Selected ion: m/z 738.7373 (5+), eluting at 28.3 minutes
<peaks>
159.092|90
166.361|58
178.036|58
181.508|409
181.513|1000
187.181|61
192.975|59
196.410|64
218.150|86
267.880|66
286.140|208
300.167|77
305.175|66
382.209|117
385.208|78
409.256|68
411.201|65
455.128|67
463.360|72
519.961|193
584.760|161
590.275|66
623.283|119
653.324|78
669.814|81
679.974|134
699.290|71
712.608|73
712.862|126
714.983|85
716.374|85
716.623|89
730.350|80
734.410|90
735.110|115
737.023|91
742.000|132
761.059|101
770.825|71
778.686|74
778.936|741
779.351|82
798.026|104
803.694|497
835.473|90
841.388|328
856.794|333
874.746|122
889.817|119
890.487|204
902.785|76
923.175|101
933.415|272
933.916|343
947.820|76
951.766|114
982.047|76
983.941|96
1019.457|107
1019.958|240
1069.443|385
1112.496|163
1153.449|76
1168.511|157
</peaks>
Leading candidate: GPGAVAAEDADDVLGQWATPSGHDRDEPGEDLQDAK
P(correct): 0.90
Alternatives: none found
Modifications: none
Monoisotopic mass: 3688.6514 Da
Precursor error: -0.3 ppm
Observed mass: 3688.650 Da
Fragment matches: 803.694 [y22+++], 1069.443 [b12], 933.916 [y17++ isotope], 933.415 [y17++], 1019.958 [y19++ isotope], 286.140 [TPS internal], 1112.496 [y20++], 1168.511 [b13], 679.974 [y19+++], 742.000 [y20+++], 382.209 [b5], 1019.457 [y19++], 923.175 [p++++], 983.941 [y18++], 159.092 [immonium W], 218.150 [y2], 653.324 [b8], 385.208 [DVLG internal]

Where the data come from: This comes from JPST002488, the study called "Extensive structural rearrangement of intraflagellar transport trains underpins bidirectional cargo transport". This sample is of Chlamydomonas reinhardtii origin. Conditions of this sample: strain: CC-4422 (dhc1b-3, mt+); genotype: dhc1b-3 temperature-sensitive dynein-2 heavy chain mutant; material: cilia; treatment: 34 °C for 10 hours, in situ DSSO cross-linking; medium: Tris-acetate-phosphate (TAP); extract: DSSO cross-linked peptides, size exclusion chromatography fraction; fraction: SEC A4. Protease used: trypsin. MS/MS acquired on Orbitrap Eclipse.